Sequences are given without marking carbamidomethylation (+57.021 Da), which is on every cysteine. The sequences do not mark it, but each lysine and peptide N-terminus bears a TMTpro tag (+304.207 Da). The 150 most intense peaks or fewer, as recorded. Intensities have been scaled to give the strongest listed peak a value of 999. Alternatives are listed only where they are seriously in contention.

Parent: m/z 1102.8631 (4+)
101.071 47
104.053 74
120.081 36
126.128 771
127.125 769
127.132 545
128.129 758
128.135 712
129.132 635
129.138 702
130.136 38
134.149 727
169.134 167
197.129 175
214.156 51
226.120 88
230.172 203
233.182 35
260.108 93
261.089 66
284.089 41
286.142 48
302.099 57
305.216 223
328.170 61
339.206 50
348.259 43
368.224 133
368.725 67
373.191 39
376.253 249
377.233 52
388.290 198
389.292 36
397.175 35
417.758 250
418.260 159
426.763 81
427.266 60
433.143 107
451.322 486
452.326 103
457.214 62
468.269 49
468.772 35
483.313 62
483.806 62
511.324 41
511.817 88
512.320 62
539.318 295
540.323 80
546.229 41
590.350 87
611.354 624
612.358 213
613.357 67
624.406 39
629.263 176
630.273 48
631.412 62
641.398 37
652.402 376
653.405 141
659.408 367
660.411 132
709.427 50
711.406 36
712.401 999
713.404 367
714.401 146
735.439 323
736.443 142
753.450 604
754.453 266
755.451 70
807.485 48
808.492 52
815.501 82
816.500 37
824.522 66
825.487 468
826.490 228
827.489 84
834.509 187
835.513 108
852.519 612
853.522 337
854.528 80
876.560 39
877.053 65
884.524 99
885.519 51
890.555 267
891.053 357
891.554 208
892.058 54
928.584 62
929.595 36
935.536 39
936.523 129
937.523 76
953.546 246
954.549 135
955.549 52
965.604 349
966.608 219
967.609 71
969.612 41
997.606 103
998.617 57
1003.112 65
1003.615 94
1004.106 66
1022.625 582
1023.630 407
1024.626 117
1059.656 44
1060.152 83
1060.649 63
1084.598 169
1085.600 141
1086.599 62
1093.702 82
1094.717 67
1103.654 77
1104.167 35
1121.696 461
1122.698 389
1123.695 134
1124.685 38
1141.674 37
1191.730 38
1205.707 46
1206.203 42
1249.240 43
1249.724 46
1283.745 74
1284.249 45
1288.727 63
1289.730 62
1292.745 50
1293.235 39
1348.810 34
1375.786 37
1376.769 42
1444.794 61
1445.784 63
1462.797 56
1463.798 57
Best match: AYLTVLGVPEKPQISGFSSPVMEGDLMQLTCK
Estimated probability: 90%
Modified residues: only the fixed ones
Chemical formula: C179[13C]21H326N40[15N]6O57S3
Monoisotopic mass: 4407.3714 Da
Precursor mass error: +11.8 ppm
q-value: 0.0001
Taxon: Mus musculus
Order taken from the database: P9-K11, P12-Q13, S15-M27
Annotation: 451.322: y(1) | 611.354: y(2) | 712.401: y(3) | 825.487: y(4) | 953.546: y(5) | 376.253: b(1) | 539.318: b(2) | 652.402: b(3) | 753.450: b(4) | 852.519: b(5) | 965.604: b(6) | 1022.625: b(7) | 1121.696: b(8) | 890.555: b(11)^2+ | 1003.112: b(13)^2+ | 1059.656: b(14)^2+ | 935.536: y(5)-H2O | 936.523: y(5)-NH3 | 468.269: y(5)-H2O^2+ | 735.439: b(4)-H2O | 834.509: b(5)-H2O | 348.259: a(1) | 511.324: a(2) | 624.406: a(3) | 824.522: a(5) | 1093.702: a(8) | 169.134: internal-VP-CO | 197.129: internal-VP | 226.120: internal-PQ | 260.108: internal-MQ | 284.089: internal-EGD-H2O | 286.142: internal-GDL | 302.099: internal-EGD | 328.170: internal-PVM | 339.206: internal-PQI | 373.191: internal-LMQ | 433.143: internal-MEGD | 457.214: internal-PVME | 629.263: internal-PVMEGD | 641.398: internal-PEK-H2O | 659.408: internal-PEK | 884.524: internal-PEKPQ | 997.606: internal-PEKPQI | 101.071: immonium Q | 104.053: immonium M | 120.081: immonium F | 305.216: intact tag | 126.128: tag reporter | 127.125: tag reporter | 127.132: tag reporter | 128.129: tag reporter | 128.135: tag reporter | 129.132: tag reporter | 129.138: tag reporter | 130.136: tag reporter | 134.149: tag reporter | 452.326: y(1) isotope | 468.772: y(5)-H2O^2+ isotope | 540.323: b(2) isotope | 612.358: y(2) isotope | 613.357: y(2) 2nd isotope | 653.405: b(3) isotope | 660.411: internal-PEK isotope | 713.404: y(3) isotope | 714.401: y(3) 2nd isotope | 736.443: b(4)-H2O isotope | 754.453: b(4) isotope | 755.451: b(4) 2nd isotope | 826.490: y(4) isotope | 827.489: y(4) 2nd isotope | 835.513: b(5)-H2O isotope | 853.522: b(5) isotope | 854.528: b(5) 2nd isotope | 891.053: b(11)^2+ isotope | 891.554: b(11)^2+ 2nd isotope | 892.058: b(11)^2+ 3rd isotope | 937.523: y(5)-NH3 isotope | 954.549: y(5) isotope | 955.549: y(5) 2nd isotope | 966.608: b(6) isotope | 967.609: b(6) 2nd isotope | 998.617: internal-PEKPQI isotope | 1003.615: b(13)^2+ isotope | 1023.630: b(7) isotope | 1024.626: b(7) 2nd isotope | 1060.152: b(14)^2+ isotope | 1060.649: b(14)^2+ 2nd isotope | 1122.698: b(8) isotope | 1123.695: b(8) 2nd isotope

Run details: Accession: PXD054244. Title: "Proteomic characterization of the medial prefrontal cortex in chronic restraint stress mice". Sample species: Mus musculus. Conditions of this sample: material: medial prefrontal cortex. Cleavage enzyme: trypsin. The mass spectrometer used for acquisition was Orbitrap Fusion Lumos.